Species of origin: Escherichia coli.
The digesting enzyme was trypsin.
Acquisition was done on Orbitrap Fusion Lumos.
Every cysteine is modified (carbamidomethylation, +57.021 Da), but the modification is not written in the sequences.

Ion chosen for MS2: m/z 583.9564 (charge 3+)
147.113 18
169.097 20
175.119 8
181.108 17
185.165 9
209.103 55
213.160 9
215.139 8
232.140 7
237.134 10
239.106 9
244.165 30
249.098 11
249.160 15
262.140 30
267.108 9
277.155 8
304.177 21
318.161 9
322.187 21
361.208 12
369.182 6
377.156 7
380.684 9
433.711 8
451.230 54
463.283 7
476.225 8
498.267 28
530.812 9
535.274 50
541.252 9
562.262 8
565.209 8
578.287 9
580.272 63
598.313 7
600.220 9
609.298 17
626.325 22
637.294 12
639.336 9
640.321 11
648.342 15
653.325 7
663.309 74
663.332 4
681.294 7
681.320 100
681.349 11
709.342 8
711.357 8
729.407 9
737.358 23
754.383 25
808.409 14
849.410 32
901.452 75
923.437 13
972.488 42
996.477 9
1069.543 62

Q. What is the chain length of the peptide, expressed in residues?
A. 15 residues long.

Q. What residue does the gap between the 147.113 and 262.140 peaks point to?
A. The spacing of 115.027 matches aspartate (D), whose residue mass is 115.027.

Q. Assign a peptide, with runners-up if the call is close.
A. HALEETPAFQQHVDK (confidence 0.99)

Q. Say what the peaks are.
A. y1 (147.113), internal PA (169.097), y3++ (181.108), b2 (209.103), internal HV (237.134), y2 (262.140), b3-H2O (304.177), b3 (322.187), y3 (361.208), y6-NH3++ (369.182), b7-H2O++ (380.684), b4 (451.230), y4 (498.267), y9++ (535.274), internal FQQH (541.252), b5-H2O (562.262), b5 (580.272), y5-NH3 (609.298), y5 (626.325), a6 (653.325), b6-H2O (663.309), b6 (681.320), internal PAFQQH (709.342), y6-NH3 (737.358), y6 (754.383), b8 (849.410), y7 (901.452), y8 (972.488), b9 (996.477), y9 (1069.543)

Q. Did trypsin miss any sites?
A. Zero.